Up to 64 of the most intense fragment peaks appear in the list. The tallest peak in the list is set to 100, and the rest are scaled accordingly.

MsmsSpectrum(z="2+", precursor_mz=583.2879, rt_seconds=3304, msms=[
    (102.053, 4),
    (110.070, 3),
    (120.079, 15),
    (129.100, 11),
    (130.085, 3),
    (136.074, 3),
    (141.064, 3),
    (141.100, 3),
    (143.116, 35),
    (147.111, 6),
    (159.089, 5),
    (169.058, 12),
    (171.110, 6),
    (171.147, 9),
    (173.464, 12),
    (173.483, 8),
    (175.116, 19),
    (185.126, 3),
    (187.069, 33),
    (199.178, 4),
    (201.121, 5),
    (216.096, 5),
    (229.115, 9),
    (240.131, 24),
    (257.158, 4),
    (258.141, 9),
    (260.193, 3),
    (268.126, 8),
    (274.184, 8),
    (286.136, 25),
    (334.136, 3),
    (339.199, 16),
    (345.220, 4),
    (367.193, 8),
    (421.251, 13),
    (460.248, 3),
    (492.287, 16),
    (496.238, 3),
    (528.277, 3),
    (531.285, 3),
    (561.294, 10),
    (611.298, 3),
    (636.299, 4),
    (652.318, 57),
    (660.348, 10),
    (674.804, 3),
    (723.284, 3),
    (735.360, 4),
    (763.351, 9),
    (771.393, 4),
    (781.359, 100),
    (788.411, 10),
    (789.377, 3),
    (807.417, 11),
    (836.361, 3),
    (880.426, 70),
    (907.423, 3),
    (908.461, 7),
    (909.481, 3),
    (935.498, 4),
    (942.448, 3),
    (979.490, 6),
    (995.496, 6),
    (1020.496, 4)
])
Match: EGVVEC[Carbamidomethyl]AFVR
Estimated probability: 0.99
Molecular formula: C50H80N14O16S
Monoisotopic mass: 1164.5597 Da
Precursor mass error: +1.3 ppm
Intensity explained: 61%
Backbone bonds with an ion: 8 of 9
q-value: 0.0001
Ion assignments: 175.12 y1 | 274.18 y2 | 421.25 y3 | 492.29 y4 | 652.32 y5 | 781.36 y6 | 880.43 y7 | 979.49 y8 | 187.07 b2 | 286.14 b3 | 257.16 y2-NH3 | 763.35 y6-H2O | 169.06 b2-H2O | 268.13 b3-H2O | 367.19 b4-H2O | 496.24 b5-H2O | 102.05 a1 | 258.14 a3 | 201.12 int. VE-CO | 229.12 int. VE | 120.08 imm F

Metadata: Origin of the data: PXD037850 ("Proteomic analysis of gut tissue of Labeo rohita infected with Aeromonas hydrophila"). The specimen is from Labeo rohita. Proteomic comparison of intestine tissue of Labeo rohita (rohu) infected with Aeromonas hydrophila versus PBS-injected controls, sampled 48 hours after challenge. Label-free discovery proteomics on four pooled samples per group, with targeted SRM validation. Sample conditions: material: intestine tissue; treatment: vehicle (PBS injection); time: 48 hours post infection. Proteolysis: trypsin. Instrument used: Orbitrap Fusion. Fragmentation used: HCD.